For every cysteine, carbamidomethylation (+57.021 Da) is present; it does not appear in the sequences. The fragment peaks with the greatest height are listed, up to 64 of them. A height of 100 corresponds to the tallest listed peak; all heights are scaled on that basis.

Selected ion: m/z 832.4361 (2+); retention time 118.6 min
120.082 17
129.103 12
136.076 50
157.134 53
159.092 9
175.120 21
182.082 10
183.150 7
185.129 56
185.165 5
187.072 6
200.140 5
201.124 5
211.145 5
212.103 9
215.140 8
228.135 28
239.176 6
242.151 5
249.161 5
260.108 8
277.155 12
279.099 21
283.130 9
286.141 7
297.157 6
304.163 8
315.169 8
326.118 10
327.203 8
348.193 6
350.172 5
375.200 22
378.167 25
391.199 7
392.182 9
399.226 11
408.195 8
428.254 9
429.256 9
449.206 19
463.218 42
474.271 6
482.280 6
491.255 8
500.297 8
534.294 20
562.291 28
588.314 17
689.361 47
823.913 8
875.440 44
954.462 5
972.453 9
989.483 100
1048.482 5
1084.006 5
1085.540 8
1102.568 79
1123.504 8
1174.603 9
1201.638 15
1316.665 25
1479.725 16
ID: AIYDVINWTNVAER
Certainty: very high, 99%
Mods: none
Protein match: Superoxide dismutase (NEMVEDRAFT_v1g236349, A7RHP7)
Residues: 202-215
Precursor neutral mass: 1662.858 Da
Order taken from the database: A1-I2
Identified fragments: 136.076 is immonium Y | 157.134 is a2+ | 159.092 is immonium W | 175.120 is y1+ | 185.129 is b2+ | 200.140 is int(IN-CO) | 228.135 is int(IN) | 249.161 is int(IY-CO) | 277.155 is int(IY) | 279.099 is int(YD) | 297.157 is int(TNV-H2O) | 304.163 is y2+ | 315.169 is int(TNV) | 327.203 is int(VIN) | 348.193 is b3+ | 375.200 is y3+ | 378.167 is int(YDV) | 392.182 is int(IYD) | 463.218 is b4+ | 474.271 is y4+ | 491.255 is int(IYDV) | 534.294 is a5+ | 562.291 is b5+ | 588.314 is y5+ | 689.361 is y6+ | 823.913 is precursor-NH3++ | 875.440 is y7+ | 972.453 is y8-NH3+ | 989.483 is y8+ | 1085.540 is y9-NH3+ | 1102.568 is y9+ | 1201.638 is y10+ | 1316.665 is y11+ | 1479.725 is y12+

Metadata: Species of origin: Nematostella vectensis. Recorded for this sample: material: whole polyps (3 females pooled); strain: North Carolina population; treatment: control (20 °C, normal conditions). The proteins were cleaved with trypsin. The instrument was Q Exactive, and the fragmentation method was HCD.